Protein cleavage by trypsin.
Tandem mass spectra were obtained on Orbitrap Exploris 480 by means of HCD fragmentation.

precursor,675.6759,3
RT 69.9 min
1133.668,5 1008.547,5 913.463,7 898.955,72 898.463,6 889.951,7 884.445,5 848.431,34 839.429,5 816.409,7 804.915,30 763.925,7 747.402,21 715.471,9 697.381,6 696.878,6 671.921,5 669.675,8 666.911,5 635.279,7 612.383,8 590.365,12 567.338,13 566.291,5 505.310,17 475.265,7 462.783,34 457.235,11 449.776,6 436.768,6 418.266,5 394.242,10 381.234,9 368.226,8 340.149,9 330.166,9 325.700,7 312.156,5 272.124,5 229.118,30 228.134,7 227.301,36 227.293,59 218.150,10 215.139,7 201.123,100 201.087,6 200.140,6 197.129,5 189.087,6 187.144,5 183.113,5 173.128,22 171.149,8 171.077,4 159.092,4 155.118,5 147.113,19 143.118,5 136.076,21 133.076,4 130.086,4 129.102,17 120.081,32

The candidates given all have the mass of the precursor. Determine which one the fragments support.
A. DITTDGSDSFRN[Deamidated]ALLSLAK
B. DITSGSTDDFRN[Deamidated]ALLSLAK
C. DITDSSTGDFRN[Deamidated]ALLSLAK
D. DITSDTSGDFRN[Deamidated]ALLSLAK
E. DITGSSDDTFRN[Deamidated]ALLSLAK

D, that is, DITSDTSGDFRN[Deamidated]ALLSLAK. Matched b and y ions: 10 for A, 11 for B, 11 for C, 13 for D and 10 for E.

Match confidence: 0.98
Fragment ions: 201.123 a(2), 898.955 y(17) 2+, 848.431 y(16) 2+, 120.081 F immonium, 229.118 b(2), 804.915 y(15) 2+, 747.402 y(14) 2+, 147.113 y(1), 129.102 y(1)-H2O, 567.338 y(10) 2+, 218.150 y(2), 330.166 b(3), 715.471 y(7), 669.675 precursor-H2O 3+, 215.139 int(IT), 889.951 y(17)-H2O 2+, 189.087 int(TS), 697.381 y(13) 2+ M+1, 696.878 y(13) 2+, 200.140 y(2)-H2O, 197.129 int(IT-H2O), 312.156 b(3)-H2O, 839.429 y(16)-H2O 2+, 1133.668 y(10), 418.266 y(4), 187.144 int(IT-CO), 130.086 y(1)-NH3, 171.077 int(TS-H2O)